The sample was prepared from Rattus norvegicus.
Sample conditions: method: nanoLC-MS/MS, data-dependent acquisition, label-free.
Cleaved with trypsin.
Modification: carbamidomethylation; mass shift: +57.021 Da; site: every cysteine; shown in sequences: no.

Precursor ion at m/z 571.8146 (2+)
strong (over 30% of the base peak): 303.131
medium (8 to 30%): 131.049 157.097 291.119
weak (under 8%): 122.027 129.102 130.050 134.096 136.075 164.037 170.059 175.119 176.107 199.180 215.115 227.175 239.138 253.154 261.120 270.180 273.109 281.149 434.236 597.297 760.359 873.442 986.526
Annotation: {"y_1": 175.119, "y_4": 434.236, "y_5": 597.297, "y_6": 760.359, "y_7": 873.442, "y_8": 986.526, "b_1": 157.097, "b_2": 270.180, "a_1": 129.102, "immonium Y": 136.075}
Hits:
- (+43.01)-LLIYYASTR [high]
Chemical formula: C53H83N13O15 | Theoretical neutral mass: 1141.6132 Da | Intensity explained: 22% | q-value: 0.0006 | Organism: Rattus norvegicus | Measured neutral mass: 1141.615 Da | Order not shown by the fragments: A6-T8